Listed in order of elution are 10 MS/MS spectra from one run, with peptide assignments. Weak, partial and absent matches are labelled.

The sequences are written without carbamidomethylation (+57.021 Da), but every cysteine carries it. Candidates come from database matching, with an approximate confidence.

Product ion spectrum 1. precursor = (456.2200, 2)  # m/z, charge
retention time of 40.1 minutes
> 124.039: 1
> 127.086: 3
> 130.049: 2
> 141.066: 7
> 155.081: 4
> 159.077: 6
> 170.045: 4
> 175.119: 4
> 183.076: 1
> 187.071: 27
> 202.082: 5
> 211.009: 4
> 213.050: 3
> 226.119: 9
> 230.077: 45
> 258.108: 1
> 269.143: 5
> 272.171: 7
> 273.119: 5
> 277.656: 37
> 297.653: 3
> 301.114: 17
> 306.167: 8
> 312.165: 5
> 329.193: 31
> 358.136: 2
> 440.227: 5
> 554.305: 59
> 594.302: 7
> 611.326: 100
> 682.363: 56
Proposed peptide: [+43.0058]-GEAGPQGPR
Reliability: fairly confident
Runners-up: -
Intensity explained: 88%
Neutral mass: 910.425 Da
Residues whose order the peaks leave open: G1-E2, P5-Q6
Fragment annotation:
y6: 611.326
y5: 554.305
y7: 682.363
b2: 230.077
y5(2+): 277.656
y3: 329.193
b3: 301.114
internal-PQ: 226.119
y6(2+): 306.167
y2: 272.171
y6-NH3: 594.302
y4-NH3: 440.227
y3-NH3: 312.165
a2: 202.082
y5-NH3(2+): 269.143
a3: 273.119
internal-GP: 155.081
y1: 175.119
internal-GP-CO: 127.086
y6-NH3(2+): 297.653
b4: 358.136
internal-EAG: 258.108

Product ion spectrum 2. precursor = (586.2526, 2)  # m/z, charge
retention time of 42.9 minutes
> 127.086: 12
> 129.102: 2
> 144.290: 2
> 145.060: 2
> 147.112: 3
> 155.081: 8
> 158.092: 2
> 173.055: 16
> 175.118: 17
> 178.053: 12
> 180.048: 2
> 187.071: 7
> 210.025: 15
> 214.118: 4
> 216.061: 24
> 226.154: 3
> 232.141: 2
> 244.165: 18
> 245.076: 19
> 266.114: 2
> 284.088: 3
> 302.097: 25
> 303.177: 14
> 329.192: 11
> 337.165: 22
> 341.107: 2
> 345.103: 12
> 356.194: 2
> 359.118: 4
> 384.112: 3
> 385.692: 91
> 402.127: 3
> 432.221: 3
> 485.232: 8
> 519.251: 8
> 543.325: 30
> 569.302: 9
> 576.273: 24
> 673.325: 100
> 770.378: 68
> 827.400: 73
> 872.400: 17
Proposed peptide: [+43.0058]-GDEGPPGSEGAR
Reliability: leaning
Runners-up: -
Neutral mass: 1170.491 Da
Fragment annotation:
y7: 673.325
y8(2+): 385.692
y9: 827.400
y8: 770.378
internal-DEG: 302.097
y6: 576.273
b2: 216.061
y7(2+): 337.165
internal-DE: 245.076
y1: 175.118
y3: 303.177
internal-GP-CO: 127.086
b3: 345.103
internal-GP: 155.081
y5: 519.251
internal-EG: 187.071
b4-H2O: 384.112
internal-DEG-H2O: 284.088
y4: 432.221
b4: 402.127
internal-GS: 145.060
y1-NH3: 158.092

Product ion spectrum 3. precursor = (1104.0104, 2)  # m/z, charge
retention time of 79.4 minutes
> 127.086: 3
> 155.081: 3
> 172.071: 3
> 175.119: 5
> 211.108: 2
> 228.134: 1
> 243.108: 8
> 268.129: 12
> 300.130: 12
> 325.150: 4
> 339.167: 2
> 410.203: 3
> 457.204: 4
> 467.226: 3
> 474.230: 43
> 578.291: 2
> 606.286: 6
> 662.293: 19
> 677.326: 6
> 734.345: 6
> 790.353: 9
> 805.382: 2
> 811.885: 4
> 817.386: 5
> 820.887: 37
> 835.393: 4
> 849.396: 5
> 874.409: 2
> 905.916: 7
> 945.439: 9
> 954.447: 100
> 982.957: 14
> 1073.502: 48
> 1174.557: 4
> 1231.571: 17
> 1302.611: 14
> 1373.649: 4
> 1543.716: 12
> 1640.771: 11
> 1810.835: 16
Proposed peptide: GASGP[+15.9949]AGPP[+15.9949]GAQGPP[+15.9949]GLQGMP[+15.9949]GER
Reliability: doubtful
Runners-up: GASGPAGP[+15.9949]P[+15.9949]GAQGPP[+15.9949]GLQGMP[+15.9949]GER (doubtful); GASGPAGPP[+15.9949]GAQGP[+15.9949]P[+15.9949]GLQGMP[+15.9949]GER (doubtful)
The site of the modification is ambiguous.
Neutral mass: 2206.006 Da
Fragment annotation (best match):
y10: 1073.502
y4: 474.230
y6: 662.293
internal-GPP[+15.9949]: 268.129
y7: 790.353
y1: 175.119
internal-GPP[+15.9949]G: 325.150
b6: 457.204
internal-PP[+15.9949]GAQ: 467.226
internal-P[+15.9949]AGP: 339.167

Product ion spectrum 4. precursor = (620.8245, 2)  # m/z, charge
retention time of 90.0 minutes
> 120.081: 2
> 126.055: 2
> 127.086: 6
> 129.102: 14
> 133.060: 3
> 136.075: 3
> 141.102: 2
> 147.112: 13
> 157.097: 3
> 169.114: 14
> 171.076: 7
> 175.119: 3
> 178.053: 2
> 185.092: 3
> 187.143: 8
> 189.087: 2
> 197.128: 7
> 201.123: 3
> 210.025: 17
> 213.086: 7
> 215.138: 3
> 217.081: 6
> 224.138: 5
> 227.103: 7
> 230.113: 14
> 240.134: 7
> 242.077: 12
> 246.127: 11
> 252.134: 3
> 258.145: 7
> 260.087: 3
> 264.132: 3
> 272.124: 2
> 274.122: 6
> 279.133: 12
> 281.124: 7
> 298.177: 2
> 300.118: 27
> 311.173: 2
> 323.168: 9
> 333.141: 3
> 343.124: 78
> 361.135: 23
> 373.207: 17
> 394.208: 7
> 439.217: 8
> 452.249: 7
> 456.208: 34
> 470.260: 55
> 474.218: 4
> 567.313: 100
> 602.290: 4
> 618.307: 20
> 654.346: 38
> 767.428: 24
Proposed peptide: [+43.0058]-SETILSPPPEK
Reliability: fairly confident
Runners-up: -
Intensity explained: 68%
Neutral mass: 1239.634 Da
Residues whose order the peaks leave open: S1-E2, P9-E10
Fragment annotation:
y5: 567.313
b3-H2O: 343.124
y4: 470.260
y6: 654.346
b4-H2O: 456.208
y7: 767.428
b3: 361.135
y3: 373.207
y1-H2O: 129.102
y1: 147.112
b2-H2O: 242.077
internal-TI-CO: 187.143
internal-TI-H2O: 197.128
y4-H2O: 452.249
internal-PE: 227.103
y2-H2O: 258.145
b4: 474.218
internal-TI: 215.138
internal-SP: 185.092
internal-LS: 201.123
internal-SP-CO: 157.097
b2: 260.087
a3: 333.141
internal-LSP: 298.177

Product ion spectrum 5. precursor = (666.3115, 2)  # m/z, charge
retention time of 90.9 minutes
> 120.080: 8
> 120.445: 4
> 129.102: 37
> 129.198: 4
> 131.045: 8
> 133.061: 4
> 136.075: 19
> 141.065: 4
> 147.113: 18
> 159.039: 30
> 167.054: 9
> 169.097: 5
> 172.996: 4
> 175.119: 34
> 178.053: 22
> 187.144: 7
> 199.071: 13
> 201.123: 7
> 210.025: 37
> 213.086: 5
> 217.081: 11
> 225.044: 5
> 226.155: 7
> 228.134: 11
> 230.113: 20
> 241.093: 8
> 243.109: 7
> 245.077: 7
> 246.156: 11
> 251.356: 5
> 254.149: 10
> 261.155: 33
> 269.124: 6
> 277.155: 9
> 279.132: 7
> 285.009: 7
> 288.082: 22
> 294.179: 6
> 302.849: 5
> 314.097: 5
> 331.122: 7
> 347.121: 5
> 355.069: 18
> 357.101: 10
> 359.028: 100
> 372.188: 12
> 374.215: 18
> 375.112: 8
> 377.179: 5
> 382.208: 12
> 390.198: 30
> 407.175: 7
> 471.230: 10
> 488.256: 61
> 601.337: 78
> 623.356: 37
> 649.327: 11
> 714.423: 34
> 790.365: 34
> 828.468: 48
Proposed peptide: [+43.0058]-DESENLLNQAR
Reliability: fairly confident
Runners-up: -
Intensity explained: 38%
Neutral mass: 1330.608 Da
Residues whose order the peaks leave open: none
Fragment annotation:
y5: 601.337
y4: 488.256
y7: 828.468
y1: 175.119
y6: 714.423
b1: 159.039
b2: 288.082
y3: 374.215
y2: 246.156
y4-NH3: 471.230
b3-H2O: 357.101
b3: 375.112
a1: 131.045
internal-SEN: 331.122
a3: 347.121

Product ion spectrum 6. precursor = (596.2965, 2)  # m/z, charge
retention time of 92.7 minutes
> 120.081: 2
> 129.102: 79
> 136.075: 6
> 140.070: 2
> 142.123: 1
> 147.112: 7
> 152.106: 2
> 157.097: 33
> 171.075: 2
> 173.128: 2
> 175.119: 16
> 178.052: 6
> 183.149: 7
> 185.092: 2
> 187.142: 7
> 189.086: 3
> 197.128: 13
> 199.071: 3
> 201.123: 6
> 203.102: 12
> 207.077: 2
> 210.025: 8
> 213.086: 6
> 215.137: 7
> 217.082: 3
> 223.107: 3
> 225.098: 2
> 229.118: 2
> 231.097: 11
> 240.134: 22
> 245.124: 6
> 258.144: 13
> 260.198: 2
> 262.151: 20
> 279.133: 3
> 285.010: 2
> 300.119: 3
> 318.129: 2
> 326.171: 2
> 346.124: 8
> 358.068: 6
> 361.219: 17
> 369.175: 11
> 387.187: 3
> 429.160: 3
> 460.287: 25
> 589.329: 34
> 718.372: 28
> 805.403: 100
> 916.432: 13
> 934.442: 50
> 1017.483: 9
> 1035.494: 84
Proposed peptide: [+43.0058]-ITESEEVVSR
Reliability: fairly confident
Runners-up: -
Intensity explained: 85%
Neutral mass: 1190.578 Da
Residues whose order the peaks leave open: none
Fragment annotation:
y7: 805.403
y9: 1035.494
a1: 129.102
y8: 934.442
y5: 589.329
b1: 157.097
y6: 718.372
y4: 460.287
b2-H2O: 240.134
y2: 262.151
y3: 361.219
y1: 175.119
y8-H2O: 916.432
b2: 258.144
internal-TE-CO: 203.102
internal-TE: 231.097
b3-H2O: 369.175
internal-ESE: 346.124
y2-NH3: 245.124
internal-TE-H2O: 213.086
internal-EV-CO: 201.123
internal-ES-H2O: 199.071
b3: 387.187
internal-ES: 217.082
internal-TES-H2O: 300.119
internal-ES-CO: 189.086
internal-TES: 318.129
internal-EV: 229.118

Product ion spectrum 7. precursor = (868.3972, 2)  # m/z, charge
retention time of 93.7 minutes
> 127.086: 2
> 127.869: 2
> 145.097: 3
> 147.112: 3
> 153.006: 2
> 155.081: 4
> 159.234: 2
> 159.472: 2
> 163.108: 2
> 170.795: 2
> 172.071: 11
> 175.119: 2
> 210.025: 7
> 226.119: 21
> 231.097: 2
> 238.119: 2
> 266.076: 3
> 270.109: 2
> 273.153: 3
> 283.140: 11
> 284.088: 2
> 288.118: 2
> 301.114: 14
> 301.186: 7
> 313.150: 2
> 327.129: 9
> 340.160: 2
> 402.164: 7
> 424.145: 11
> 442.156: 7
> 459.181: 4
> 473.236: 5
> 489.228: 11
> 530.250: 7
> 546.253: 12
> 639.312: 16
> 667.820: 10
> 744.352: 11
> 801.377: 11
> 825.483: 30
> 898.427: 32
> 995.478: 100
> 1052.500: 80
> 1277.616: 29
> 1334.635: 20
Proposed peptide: NGETGPQGPPGPTGP[+15.9949]GGDK
Reliability: leaning
Runners-up: -
Neutral mass: 1734.780 Da
Fragment annotation:
y11: 995.478
y12: 1052.500
y10: 898.427
y14: 1277.616
internal-PQ: 226.119
y15: 1334.635
y14(2+): 639.312
b3: 301.114
y6: 546.253
y5: 489.228
y9: 801.377
internal-GPQ: 283.140
y8: 744.352
b2: 172.071
y15(2+): 667.820
b5-NH3: 442.156
b4: 402.164
internal-GP: 155.081
b5: 459.181
y1: 147.112
internal-GPTG: 313.150
internal-GP-CO: 127.086
internal-ET: 231.097
internal-GET-H2O: 270.109
internal-GET: 288.118
internal-GPQG: 340.160
b3-NH3: 284.088

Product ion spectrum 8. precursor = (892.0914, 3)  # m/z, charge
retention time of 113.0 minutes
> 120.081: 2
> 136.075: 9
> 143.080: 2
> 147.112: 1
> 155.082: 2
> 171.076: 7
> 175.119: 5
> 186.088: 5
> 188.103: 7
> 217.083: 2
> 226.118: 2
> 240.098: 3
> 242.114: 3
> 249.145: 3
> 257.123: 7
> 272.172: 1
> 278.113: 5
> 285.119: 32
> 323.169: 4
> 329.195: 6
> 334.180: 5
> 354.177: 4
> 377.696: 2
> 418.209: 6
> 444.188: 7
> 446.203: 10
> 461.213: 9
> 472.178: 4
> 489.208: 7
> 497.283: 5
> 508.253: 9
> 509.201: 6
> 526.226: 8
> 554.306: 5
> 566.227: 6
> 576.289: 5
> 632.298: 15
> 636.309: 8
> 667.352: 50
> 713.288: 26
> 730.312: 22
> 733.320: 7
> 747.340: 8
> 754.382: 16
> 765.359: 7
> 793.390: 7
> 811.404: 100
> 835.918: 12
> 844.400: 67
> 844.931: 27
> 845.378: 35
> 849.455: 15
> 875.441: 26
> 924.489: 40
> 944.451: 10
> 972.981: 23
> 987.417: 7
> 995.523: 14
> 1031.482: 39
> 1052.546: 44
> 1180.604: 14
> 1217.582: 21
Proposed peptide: GFP[+15.9949]GNP[+15.9949]GAP[+15.9949]GSPGPAGQQGAIGSP[+15.9949]GPAGPR
Reliability: leaning
Runners-up: -
Neutral mass: 2673.252 Da
Fragment annotation:
y9: 811.404
y7: 667.352
y12: 1052.546
y10: 924.489
internal-P[+15.9949]GN: 285.119
b8-NH3: 713.288
y22(2+): 972.981
b8: 730.312
y8: 754.382
y13: 1180.604
y11: 995.523
y19-NH3(2+): 835.918
internal-PGPAGQ: 508.253
a5: 461.213
internal-P[+15.9949]GNP[+15.9949]GA: 526.226
internal-P[+15.9949]G: 171.076
b11: 987.417
b5: 489.208
y9-H2O: 793.390
internal-QQ: 257.123
y3: 329.195
y7(2+): 334.180
y5: 497.283
y6: 554.306
internal-GQ: 186.088
y1: 175.119
internal-PAGQ: 354.177
internal-PGPA: 323.169
b5-NH3: 472.178
internal-P[+15.9949]GA: 242.114
y5(2+): 249.145
y8(2+): 377.696
internal-PG: 155.082
internal-GPA: 226.118
Imm-F: 120.081
internal-P[+15.9949]G-CO: 143.080
y2: 272.172

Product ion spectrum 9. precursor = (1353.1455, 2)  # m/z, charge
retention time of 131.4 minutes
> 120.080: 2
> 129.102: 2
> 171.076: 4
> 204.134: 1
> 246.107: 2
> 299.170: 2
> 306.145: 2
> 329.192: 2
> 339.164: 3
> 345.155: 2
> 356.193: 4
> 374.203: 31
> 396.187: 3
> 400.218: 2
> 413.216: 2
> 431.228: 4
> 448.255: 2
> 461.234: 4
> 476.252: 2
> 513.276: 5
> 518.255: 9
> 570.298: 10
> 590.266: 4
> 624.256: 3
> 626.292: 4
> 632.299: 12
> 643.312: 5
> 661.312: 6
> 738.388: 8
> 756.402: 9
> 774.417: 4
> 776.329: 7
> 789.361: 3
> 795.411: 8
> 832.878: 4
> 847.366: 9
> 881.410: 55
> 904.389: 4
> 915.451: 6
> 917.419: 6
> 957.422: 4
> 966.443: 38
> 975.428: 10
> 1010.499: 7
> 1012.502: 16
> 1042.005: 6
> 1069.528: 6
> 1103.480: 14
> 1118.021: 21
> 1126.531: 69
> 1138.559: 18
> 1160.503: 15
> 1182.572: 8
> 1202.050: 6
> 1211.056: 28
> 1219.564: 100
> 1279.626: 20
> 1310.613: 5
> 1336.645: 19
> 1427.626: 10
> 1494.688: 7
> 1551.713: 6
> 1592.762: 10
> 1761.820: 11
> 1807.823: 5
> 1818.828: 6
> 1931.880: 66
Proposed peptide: GFTGLQGLP[+15.9949]GPP[+15.9949]GPSGDQGASGPAGPSGPR
Reliability: leaning
Runners-up: -
Neutral mass: 2704.276 Da
Fragment annotation:
y22: 1931.880
y20(2+): 881.410
y22(2+): 966.443
y13: 1138.559
y20: 1761.820
y6: 570.298
b8-H2O: 756.402
y8: 738.388
y9: 795.411
y12: 1010.499
y17: 1494.688
y18: 1551.713
y21: 1818.828
y15: 1310.613
y5: 513.276
y19(2+): 832.878
internal-GLQG: 356.193
b8: 774.417
internal-PSGP: 339.164
b5: 476.252
y3: 329.192
internal-GLQ: 299.170
a5: 448.255
internal-TGLQ: 400.218
b4-H2O: 345.155
b3: 306.145
Imm-F: 120.080

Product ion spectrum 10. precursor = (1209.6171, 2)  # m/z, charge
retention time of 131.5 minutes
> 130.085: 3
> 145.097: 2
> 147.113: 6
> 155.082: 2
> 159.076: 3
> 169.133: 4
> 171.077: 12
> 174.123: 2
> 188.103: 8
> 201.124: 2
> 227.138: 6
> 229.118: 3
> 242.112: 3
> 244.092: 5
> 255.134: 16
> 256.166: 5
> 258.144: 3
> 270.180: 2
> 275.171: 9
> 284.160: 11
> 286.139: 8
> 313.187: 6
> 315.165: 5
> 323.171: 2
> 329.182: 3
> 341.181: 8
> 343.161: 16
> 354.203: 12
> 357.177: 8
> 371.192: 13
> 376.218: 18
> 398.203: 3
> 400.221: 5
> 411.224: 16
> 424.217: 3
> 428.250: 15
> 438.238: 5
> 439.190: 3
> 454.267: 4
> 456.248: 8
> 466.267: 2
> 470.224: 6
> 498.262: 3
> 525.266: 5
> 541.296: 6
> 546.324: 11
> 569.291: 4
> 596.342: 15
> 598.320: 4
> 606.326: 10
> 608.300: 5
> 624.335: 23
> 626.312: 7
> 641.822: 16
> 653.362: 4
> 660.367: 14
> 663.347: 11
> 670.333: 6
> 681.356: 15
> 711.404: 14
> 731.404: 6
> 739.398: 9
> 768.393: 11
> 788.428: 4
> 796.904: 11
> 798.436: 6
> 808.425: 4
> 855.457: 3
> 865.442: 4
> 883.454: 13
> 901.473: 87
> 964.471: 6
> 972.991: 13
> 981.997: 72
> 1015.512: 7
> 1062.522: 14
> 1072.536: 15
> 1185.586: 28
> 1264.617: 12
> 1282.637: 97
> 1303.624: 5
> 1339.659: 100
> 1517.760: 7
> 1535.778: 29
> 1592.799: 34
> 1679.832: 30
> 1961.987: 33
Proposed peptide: GEVGLP[+15.9949]GLSGPVGPP[+15.9949]GNP[+15.9949]GANGLTGAK
Reliability: fairly confident
Runners-up: -
Intensity explained: 77%
Neutral mass: 2417.220 Da
Residues whose order the peaks leave open: G1-V3, P11-V12, G22-L23, G25-A26
Fragment annotation:
y15: 1339.659
y14: 1282.637
y10: 901.473
y22(2+): 981.997
y18: 1592.799
y19: 1679.832
y17: 1535.778
y13: 1185.586
y4: 376.218
y14(2+): 641.822
b4: 343.161
y12: 1072.536
a5: 428.250
y7: 660.367
a8: 711.404
b10: 883.454
y22-H2O(2+): 972.991
internal-P[+15.9949]GLS: 371.192
internal-P[+15.9949]G: 171.077
y14-H2O: 1264.617
y18(2+): 796.904
y6: 546.324
y17(2+): 768.393
internal-GLP[+15.9949]: 284.160
y3: 275.171
b8: 739.398
b5: 456.248
b3: 286.139
internal-GLP[+15.9949]G: 341.181
b7: 626.312
y11: 1015.512
b17: 1517.760
y15(2+): 670.333
internal-LP[+15.9949]: 227.138
y8: 731.404
a6: 541.296
y1: 147.113
b7-H2O: 608.300
a4: 315.165
b5-H2O: 438.238
internal-P[+15.9949]GLSGP: 525.266
a7: 598.320
b10-H2O: 865.442
y9: 788.428
b9-H2O: 808.425
b6: 569.291
a10: 855.457
y1-NH3: 130.085
a3: 258.144
internal-SGP: 242.112
internal-GLTG: 329.182
internal-EV: 229.118
a2: 159.076
internal-VGL: 270.180
y2-NH3: 201.124
internal-GP: 155.082

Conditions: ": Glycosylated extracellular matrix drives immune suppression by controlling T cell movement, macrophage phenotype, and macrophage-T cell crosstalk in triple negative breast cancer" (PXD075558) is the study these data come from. Species: Homo sapiens. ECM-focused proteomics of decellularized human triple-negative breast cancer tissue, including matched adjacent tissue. Digestion protease: trypsin. Spectrometer: Q Exactive.